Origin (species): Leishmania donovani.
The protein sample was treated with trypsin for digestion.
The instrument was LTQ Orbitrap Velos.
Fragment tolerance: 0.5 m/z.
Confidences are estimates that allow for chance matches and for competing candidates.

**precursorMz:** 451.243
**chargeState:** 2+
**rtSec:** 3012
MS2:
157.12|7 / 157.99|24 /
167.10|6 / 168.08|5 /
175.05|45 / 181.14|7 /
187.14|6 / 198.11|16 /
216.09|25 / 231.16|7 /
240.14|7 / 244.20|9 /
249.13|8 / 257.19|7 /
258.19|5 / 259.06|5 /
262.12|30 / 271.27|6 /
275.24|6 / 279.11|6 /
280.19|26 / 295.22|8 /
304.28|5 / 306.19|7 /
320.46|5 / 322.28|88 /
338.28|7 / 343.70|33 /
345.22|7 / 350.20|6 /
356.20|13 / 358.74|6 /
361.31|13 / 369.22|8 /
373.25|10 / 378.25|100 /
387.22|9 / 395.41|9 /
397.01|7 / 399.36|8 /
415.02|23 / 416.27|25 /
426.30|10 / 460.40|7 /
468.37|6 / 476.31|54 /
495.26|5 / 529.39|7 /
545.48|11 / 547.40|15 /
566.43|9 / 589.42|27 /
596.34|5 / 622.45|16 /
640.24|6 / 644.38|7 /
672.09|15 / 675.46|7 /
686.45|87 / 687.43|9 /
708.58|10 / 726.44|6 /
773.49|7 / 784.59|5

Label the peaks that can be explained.
y1 +R at 175.05; y2 +S at 262.12; y3 +V at 361.31; y4 +D at 476.31; y5 +L at 589.42; y6 +P at 686.45; y6^2 at 343.70; y7 +S at 773.49; y7^2 at 387.22; b3 +AGS at 216.09; b5 +PL at 426.30; y1-18 at 157.12; y2-18 at 244.20; y7-18^2 at 378.25; b3-18 at 198.11; b7-18 at 622.45; b4-18 or y5^2 at 295.22; y6+i at 687.43

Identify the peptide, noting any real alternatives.
1) AGSPLDVSR, probability 99%